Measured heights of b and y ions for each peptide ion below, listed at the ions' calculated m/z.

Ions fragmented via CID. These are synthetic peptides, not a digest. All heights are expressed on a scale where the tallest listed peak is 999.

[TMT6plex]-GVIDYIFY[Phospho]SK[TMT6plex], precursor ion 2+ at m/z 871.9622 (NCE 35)
287.19 60 b1
376.28 90 y1
386.26 140 b2
463.31 90 y2
499.34 130 b3
614.37 999 b4
706.34 120 y3
777.43 280 b5
853.41 450 y4
890.52 200 b6
966.49 250 y5
1037.59 140 b7
1129.55 839 y6
1244.58 190 y7
1280.62 70 b8
1357.66 130 y8
1367.65 40 b9
1456.73 30 y9

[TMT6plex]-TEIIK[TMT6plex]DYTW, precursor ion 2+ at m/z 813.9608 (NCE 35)
331.22 20 b1
460.26 110 b2
522.35 80 b5^2
573.34 80 b3
579.86 999 b6^2
661.39 250 b7^2
686.43 60 b4
711.92 300 b8^2
941.49 80 y5
1054.58 80 y6
1158.71 10 b6
1167.66 80 y7
1296.70 40 y8

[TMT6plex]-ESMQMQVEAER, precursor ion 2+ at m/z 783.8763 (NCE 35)
304.16 30 y2
359.21 380 b1
375.20 430 y3
446.24 290 b2
504.24 130 y4
561.26 10 y9^2
577.29 280 b3
603.31 170 y5
604.77 40 y10^2
705.34 999 b4
731.37 170 y6
836.38 400 b5
862.41 360 y7
964.44 769 b6
990.47 310 y8
1063.51 480 b7
1121.51 250 y9
1192.55 679 b8
1208.54 739 y10
1263.59 190 b9
1392.63 440 b10

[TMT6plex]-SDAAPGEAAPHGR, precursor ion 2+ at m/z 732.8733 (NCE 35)
317.20 90 b1
432.23 849 b2
466.25 190 y4
503.27 450 b3
537.29 70 y5
574.30 759 b4
608.33 500 y6
617.31 50 b11^2
645.82 50 b12^2
671.36 20 b5
794.39 50 y8
857.42 340 b7
891.44 999 y9
928.46 170 b8
962.48 220 y10
999.49 380 b9
1033.52 809 y11
1096.55 10 b10
1148.54 110 y12
1233.61 20 b11
1290.63 60 b12

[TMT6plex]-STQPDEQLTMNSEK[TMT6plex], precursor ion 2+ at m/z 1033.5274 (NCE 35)
317.20 40 b1
376.28 210 y1
418.25 110 b2
505.32 100 y2
546.31 569 b3
592.35 190 y3
643.36 60 b4
706.39 260 y4
758.39 999 b5
760.88 80 y11^2
837.43 240 y5
887.43 280 b6
938.48 410 y6
1015.49 390 b7
1051.57 170 y7
1128.57 230 b8
1179.62 190 y8
1229.62 110 b9
1308.67 569 y9
1360.66 70 b10
1423.69 40 y10
1474.70 100 b11
1520.75 639 y11
1561.74 30 b12
1648.80 30 y12
1690.78 100 b13
1749.85 40 y13

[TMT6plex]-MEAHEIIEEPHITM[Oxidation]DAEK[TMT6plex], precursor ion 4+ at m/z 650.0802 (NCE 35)
349.68 270 b4^2
361.21 20 b1
376.28 160 y1
414.20 999 b5^2
419.71 20 y5^2
470.74 599 b6^2
472.57 20 y10^3
490.25 240 b2
505.32 210 y2
515.92 240 b11^3
527.28 290 b7^2
553.62 90 b12^3
561.29 190 b3
576.36 190 y3
587.30 110 b13^3
591.80 290 b8^2
595.31 70 y8^2
636.31 80 b14^3
643.83 30 y9^2
656.33 170 b9^2
674.66 280 b15^3
679.68 10 y15^3
691.38 150 y4
698.35 260 b4
703.36 310 y16^3
704.85 80 b10^2
708.36 70 y10^2
741.35 100 b17^3
772.88 340 y11^2
827.39 60 b5
829.42 519 y12^2
838.42 70 y5
880.45 10 b13^2
885.96 370 y13^2
939.47 210 y6
940.48 150 b6
950.48 160 y14^2
1052.55 70 y7
1053.56 50 b7
1054.53 20 y16^2
1286.66 10 y9
1311.65 10 b9

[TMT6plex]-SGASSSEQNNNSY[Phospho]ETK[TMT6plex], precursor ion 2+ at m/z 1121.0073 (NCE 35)
374.22 130 b2
376.28 410 y1
445.26 240 b3
477.32 400 y2
532.29 420 b4
606.37 170 y3
619.32 240 b5
706.36 240 b6
768.33 30 y10^2
811.85 100 y11^2
835.40 789 b7
849.40 180 y4
855.36 190 y12^2
898.88 30 y13^2
934.40 110 y14^2
936.43 460 y5
963.46 669 b8
1050.47 999 y6
1077.50 979 b9
1164.51 270 y7
1191.54 300 b10
1278.56 140 y8
1305.59 190 b11
1392.62 60 b12
1535.66 30 y10
1622.69 180 y11
1635.65 50 b13
1709.72 140 y12
1764.69 160 b14
1796.75 290 y13
1865.74 50 b15
1924.81 210 y15

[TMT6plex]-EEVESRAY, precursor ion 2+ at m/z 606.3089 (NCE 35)
182.08 20 y1
248.63 10 y4^2
253.12 30 y2
359.21 100 b1
409.22 10 y3
480.25 569 b6^2
488.26 230 b2
496.25 919 y4
515.77 200 b7^2
587.32 180 b3
625.29 40 y5
716.37 999 b4
724.36 170 y6
803.40 70 b5
853.41 110 y7

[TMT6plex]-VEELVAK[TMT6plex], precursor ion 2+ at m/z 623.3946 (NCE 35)
376.28 193 y1
447.31 45 y2
458.28 999 b2
459.28 68 y6^2
546.38 148 y3
587.32 148 b3
659.47 136 y4
700.41 114 b4
788.51 193 y5
799.48 23 b5
870.51 79 b6

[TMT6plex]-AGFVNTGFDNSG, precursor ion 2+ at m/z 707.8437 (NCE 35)
301.21 55 b1
392.14 111 y4
505.30 222 b3
539.21 166 y5
596.23 277 y6
604.37 999 b4
697.28 277 y7
718.41 777 b5
811.32 444 y8
819.46 500 b6
876.48 277 b7
910.39 111 y9
1023.55 777 b8
1138.57 277 b9
1252.62 111 b10

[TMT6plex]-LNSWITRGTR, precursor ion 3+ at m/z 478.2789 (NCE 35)
175.12 207 y1
245.15 19 y4^2
276.17 38 y2
295.67 57 y5^2
333.19 377 y3
343.25 452 b1
352.21 471 y6^2
445.25 151 y7^2
457.30 999 b2
488.77 132 y8^2
489.29 113 y4
544.33 622 b3
545.79 528 y9^2
550.82 320 b7^2
579.34 132 b8^2
590.34 75 y5
629.86 886 b9^2
703.42 57 y6
730.41 547 b4
843.49 151 b5
944.54 19 b6

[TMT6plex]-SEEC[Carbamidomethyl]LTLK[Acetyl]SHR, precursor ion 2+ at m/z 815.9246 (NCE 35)
312.18 40 y2
317.20 80 b1
399.21 70 y3
446.24 190 b2
528.78 40 y8^2
569.32 120 y4
575.29 230 b3
593.31 10 y9^2
657.83 10 y10^2
660.34 10 b9^2
682.40 140 y5
728.87 80 b10^2
735.32 150 b4
783.45 999 y6
848.40 160 b5
896.53 130 y7
949.45 150 b6
1056.56 300 y8
1062.53 140 b7
1185.60 220 y9
1232.64 220 b8
1314.65 110 y10
1319.67 130 b9
1456.73 150 b10

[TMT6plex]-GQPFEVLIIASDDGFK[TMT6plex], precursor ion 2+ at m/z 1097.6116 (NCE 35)
376.28 140 y1
415.25 230 b2
512.30 20 b3
523.34 50 y2
580.37 999 y3
659.37 80 b4
695.39 400 y4
788.41 440 b5
810.42 110 y5
887.48 440 b6
897.45 350 y6
968.49 599 y7
1000.57 679 b7
1081.57 549 y8
1113.65 609 b8
1194.66 390 y9
1226.73 519 b9
1297.77 310 b10
1307.74 460 y10
1384.80 50 b11
1406.81 230 y11
1499.83 410 b12
1535.85 90 y12
1614.86 709 b13
1671.88 30 b14
1682.92 20 y13
1779.97 460 y14
1818.95 80 b15